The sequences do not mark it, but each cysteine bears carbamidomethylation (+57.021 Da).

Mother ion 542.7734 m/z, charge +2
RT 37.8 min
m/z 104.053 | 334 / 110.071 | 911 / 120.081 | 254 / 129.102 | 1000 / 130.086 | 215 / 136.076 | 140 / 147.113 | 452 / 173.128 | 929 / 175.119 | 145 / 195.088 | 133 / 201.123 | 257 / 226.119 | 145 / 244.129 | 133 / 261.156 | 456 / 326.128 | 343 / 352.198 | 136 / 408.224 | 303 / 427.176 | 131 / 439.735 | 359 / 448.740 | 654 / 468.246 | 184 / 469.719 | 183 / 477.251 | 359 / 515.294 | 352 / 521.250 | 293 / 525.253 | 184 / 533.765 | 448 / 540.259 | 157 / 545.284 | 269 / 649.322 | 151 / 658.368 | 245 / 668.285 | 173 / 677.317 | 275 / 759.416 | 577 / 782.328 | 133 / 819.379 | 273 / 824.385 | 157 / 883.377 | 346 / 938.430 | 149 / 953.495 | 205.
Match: MGHTLHFNK - 0.99
Mods: none; Molecular formula: C48H73N15O12S; Theoretical neutral mass: 1083.5284 Da; Mass error: +3.6 ppm; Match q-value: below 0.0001; Measured neutral mass: 1083.532 Da
Matched peaks: imm. M (104.053), imm. H (110.071), imm. F (120.081), y1-H2O (129.102), y1-NH3 (130.086), y1 (147.113), int GH (195.088), y2-NH3 (244.129), y2 (261.156), b3 (326.128), int HTL (352.198), y3 (408.224), b4 (427.176), y7-H2O++ (439.735), y7++ (448.740), y8-H2O++ (468.246), b8++ (469.719), y8++ (477.251), p-H2O++ (533.765), b5 (540.259), y4 (545.284), a6 (649.322), y5 (658.368), b6 (677.317), y6 (759.416), b7 (824.385), b8 (938.430), y8 (953.495)
Likely also present: SITNM[Oxidation]GGTMR (2+), giving y1 (175.119), b2 (201.123), y5 (521.250), y6 (668.285), y7 (782.328), y8 (883.377)

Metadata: Digested with trypsin. MS2 spectra: HCD, acquired on Orbitrap Exploris 480.